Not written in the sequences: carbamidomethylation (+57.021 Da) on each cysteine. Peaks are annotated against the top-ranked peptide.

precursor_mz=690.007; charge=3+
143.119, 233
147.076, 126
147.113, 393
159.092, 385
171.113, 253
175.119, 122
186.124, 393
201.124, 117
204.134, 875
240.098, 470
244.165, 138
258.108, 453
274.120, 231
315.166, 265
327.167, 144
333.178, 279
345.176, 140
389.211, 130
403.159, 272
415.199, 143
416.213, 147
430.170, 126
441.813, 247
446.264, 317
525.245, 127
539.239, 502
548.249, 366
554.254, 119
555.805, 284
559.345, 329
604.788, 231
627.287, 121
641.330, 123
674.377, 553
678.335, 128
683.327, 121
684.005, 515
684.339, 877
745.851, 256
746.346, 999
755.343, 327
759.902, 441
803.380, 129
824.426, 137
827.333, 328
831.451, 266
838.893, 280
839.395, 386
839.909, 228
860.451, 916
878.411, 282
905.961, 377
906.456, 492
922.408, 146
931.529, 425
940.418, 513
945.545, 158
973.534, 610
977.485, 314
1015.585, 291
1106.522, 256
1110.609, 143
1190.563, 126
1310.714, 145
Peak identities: 147.11 is y1 +K | 204.13 is y2 +G | 333.18 is y3 +E | 446.26 is y4 +L | 559.35 is y5 +L | 674.38 is y6 +D | 860.45 is y7 +W | 973.53 is y8 +L | 1110.61 is y9 +H | 555.81 is y9 2+ | 1310.71 is y11 +SI | 759.90 is y13 2+ +HA | 824.43 is y14 2+ +E | 905.96 is y15 2+ +Y | 258.11 is b2 +EQ | 548.25 is b9 2+ | 604.79 is b10 2+ +L | 755.34 is b12 2+ +WD | 186.12 is y2-H2O | 315.17 is y3-H2O | 240.10 is b2-H2O | 403.16 is b3-H2O | 827.33 is b7-H2O | 940.42 is b8-H2O | 539.24 is b9-H2O 2+ | 1190.56 is b10-H2O | 746.35 is b12-H2O 2+ | 803.38 is b13-NH3 2+ | 684.01 is parent-H2O 3+ | 684.34 is parent-NH3 3+ | 201.12 is internal-SI | 415.20 is internal-LWD | 430.17 is internal-YEH | 159.09 is imm W | 906.46 is y15 2+ isotope
Sequence: EQYEHASIHLWDLLEGK
Probability: 0.99
PTMs: none | Monoisotopic mass: 2067.0062 Da | Share of listed intensity explained: 70% | Protein match: Caprin-1 (CAPRIN1, Q14444) | Location: 205-221 | Organism: Homo sapiens | Measured neutral mass: 2066.999 Da | Residues the ladder does not order: E1-Q2, H5-A6, S7-I8

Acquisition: Biological source: Homo sapiens. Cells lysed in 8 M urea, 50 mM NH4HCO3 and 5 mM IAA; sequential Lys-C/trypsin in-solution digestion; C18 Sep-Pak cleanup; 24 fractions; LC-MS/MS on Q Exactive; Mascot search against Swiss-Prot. Recorded for this sample: run type: fraction series; strain: Hep3B; material: cells; health: hepatocellular carcinoma; method: Q Exactive, data-dependent LC-MS/MS; fraction: fraction 9. Dissociation method: HCD.